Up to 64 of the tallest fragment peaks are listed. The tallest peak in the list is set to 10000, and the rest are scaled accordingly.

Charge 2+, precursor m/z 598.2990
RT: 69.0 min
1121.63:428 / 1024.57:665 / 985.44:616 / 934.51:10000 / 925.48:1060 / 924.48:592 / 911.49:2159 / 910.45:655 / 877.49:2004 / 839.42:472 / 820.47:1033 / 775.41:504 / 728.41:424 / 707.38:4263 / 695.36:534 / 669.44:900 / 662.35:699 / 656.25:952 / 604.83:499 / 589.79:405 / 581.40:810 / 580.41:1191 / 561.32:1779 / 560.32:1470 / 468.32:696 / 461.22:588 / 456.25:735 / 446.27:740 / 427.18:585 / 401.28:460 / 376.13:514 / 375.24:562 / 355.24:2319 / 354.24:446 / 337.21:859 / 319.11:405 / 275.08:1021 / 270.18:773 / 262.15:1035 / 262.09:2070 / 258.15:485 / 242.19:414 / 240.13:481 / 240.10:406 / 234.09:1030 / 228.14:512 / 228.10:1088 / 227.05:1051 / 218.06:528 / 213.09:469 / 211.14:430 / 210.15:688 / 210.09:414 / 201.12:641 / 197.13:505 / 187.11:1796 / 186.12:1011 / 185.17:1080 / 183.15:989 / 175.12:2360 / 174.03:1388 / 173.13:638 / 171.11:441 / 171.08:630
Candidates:
#1 TC(cam)GGLFNALSR | firm
Modifications: carbamidomethylation on C2
Theoretical neutral mass: 1194.5815 Da
Precursor mass error: +1.6 ppm
Intensity explained: 46%
Neutral mass: 1194.583 Da
Stretches of unproven order: T1-C2
Peak assignments: 934.51 [y9], 707.38 [y6], 175.12 [y1], 262.09 [b2], 877.49 [y8], 560.32 [y5], 262.15 [y2], 820.47 [y7], 234.09 [a2], 275.08 [C(cam)GG internal], 446.27 [y4], 201.12 [LS internal], 173.13 [LS-CO internal], 375.24 [y3], 218.06 [C(cam)G internal], 376.13 [b4], 228.14 [GGL internal], 171.11 [GL internal], 319.11 [b3]

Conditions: Biological source: Chlamydomonas reinhardtii. Enzyme used for proteolysis: trypsin. MS/MS acquired on Orbitrap Exploris 480.